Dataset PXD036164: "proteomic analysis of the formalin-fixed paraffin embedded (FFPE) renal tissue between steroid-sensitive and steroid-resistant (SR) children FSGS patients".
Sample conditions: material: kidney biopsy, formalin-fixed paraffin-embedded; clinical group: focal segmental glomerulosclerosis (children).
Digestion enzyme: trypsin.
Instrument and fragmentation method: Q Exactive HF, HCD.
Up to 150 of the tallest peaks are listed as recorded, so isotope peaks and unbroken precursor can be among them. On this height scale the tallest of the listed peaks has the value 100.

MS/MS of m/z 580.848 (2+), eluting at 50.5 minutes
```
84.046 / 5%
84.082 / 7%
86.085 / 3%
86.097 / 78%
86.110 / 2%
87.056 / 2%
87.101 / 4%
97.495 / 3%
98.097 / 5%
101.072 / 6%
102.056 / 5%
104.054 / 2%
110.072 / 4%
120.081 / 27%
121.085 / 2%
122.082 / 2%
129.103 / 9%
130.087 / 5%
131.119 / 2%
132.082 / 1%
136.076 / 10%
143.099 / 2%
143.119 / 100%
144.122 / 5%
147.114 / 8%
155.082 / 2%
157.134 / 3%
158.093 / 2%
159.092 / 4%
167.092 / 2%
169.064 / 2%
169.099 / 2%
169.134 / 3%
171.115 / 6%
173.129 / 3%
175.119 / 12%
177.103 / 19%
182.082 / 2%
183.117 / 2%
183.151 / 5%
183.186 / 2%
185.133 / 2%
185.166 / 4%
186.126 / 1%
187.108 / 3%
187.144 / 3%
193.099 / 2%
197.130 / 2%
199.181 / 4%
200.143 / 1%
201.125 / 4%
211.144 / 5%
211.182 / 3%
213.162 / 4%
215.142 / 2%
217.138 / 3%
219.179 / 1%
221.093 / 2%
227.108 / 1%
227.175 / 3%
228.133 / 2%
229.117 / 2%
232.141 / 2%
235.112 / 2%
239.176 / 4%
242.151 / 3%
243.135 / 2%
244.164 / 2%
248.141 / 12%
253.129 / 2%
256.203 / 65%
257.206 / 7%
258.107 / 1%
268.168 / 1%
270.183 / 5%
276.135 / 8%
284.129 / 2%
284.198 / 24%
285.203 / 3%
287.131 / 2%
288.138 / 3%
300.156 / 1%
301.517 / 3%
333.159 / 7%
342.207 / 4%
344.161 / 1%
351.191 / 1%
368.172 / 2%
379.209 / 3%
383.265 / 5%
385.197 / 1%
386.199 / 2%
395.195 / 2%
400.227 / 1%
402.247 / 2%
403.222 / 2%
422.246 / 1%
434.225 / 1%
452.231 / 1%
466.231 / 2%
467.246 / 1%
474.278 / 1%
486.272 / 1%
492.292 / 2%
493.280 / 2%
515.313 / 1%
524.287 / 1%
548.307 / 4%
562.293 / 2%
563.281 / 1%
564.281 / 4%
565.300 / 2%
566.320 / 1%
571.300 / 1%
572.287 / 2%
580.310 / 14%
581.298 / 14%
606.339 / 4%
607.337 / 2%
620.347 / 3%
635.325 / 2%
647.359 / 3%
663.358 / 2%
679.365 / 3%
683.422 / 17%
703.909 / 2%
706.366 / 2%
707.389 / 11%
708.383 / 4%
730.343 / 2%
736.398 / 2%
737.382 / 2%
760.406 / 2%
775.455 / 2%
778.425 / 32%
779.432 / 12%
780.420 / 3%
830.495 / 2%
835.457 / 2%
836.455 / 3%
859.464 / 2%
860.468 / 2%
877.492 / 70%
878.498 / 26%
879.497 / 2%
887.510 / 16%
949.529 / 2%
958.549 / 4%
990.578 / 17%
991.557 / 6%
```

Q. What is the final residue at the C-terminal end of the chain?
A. R (arginine).

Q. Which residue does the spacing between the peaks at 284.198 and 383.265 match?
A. The match is valine (V): gap 99.067, residue mass 99.068.

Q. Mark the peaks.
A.
  175.119 y1 +R
  232.141 y2 +G
  379.209 y3 +F
  492.292 y4 +L
  606.339 y5 +N
  707.389 y6 +T
  778.425 y7 +A
  877.492 y8 +V
  990.578 y9 +L
  171.115 b1 +(+57.02)-I
  284.198 b2 +L
  383.265 b3 +V
  158.093 y1-NH3
  760.406 y7-H2O
  143.119 a1
  256.203 a2
  185.166 internal LV-CO
  213.162 internal LV
  86.097 imm L/I
  87.056 imm N
  120.081 imm F
  87.101 imm L/I isotope
  121.085 imm F isotope
  144.122 a1 isotope
  257.206 a2 isotope
  285.203 b2 isotope
  607.337 y5 isotope
  779.432 y7 isotope
  878.498 y8 isotope
  879.497 y8 2nd isotope

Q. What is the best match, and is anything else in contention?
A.
  (+57.02)-ILVATNLFGR: very likely

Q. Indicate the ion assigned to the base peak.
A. Identity of m/z 143.119: a1 - the first residue (I), charge 1+, minus CO.

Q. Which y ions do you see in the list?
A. y1, y2, y3, y4, y5, y6, y7, y8 and y9.

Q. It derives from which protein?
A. ATP-dependent RNA helicase DDX39A (DDX39A, O00148), residues 339 to 348; number of other genes with the same peptide: 1.